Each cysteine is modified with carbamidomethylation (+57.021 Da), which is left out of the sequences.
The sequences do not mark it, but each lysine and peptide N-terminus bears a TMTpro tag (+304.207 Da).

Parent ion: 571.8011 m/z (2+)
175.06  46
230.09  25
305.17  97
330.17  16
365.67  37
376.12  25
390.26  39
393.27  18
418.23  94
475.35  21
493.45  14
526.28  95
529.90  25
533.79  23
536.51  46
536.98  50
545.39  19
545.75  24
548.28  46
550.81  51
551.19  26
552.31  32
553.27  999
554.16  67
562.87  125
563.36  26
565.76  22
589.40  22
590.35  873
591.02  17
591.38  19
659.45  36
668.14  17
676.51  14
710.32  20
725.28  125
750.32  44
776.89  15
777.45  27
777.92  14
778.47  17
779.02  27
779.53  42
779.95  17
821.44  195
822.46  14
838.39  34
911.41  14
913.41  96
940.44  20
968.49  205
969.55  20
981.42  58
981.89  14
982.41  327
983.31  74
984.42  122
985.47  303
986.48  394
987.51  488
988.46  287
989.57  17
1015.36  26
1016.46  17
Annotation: 175.06 y1, 305.17 y2-NH3, 376.12 y3-NH3, 390.26 a1, 418.23 b1, 475.35 b2, 553.27 y4, 554.16 y4 isotope, 562.87 prec-H2O++, 590.35 b3, 725.28 y6, 750.32 b4, 821.44 b5, 822.46 b5 isotope, 940.44 a6, 968.49 b6, 969.55 b6 isotope
Sequence: LGDCAFR
Reliability: 99%
Chemical formula: C43[13C]7H80N12[15N]2O14S
Calculated monoisotopic mass: 1141.5875 Da
Precursor error: +0.2 ppm
Bonds covered: 6 of 6
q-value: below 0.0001
Precursor neutral mass: 1141.588 Da
Residues the ladder does not order: none

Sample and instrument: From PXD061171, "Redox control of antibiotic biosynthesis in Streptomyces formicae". The sample is from Streptomyces formicae. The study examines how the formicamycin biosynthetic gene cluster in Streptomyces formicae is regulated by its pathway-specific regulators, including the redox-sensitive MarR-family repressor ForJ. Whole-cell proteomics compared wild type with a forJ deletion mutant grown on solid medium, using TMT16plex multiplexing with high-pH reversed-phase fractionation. The sample: material: whole-cell biomass; medium: SFM agar; time: 5 days growth. The digest was prepared with trypsin. The measurements used Orbitrap Eclipse as the mass spectrometer and CID for fragmentation. Expect fragment mass errors of up to 0.5 m/z.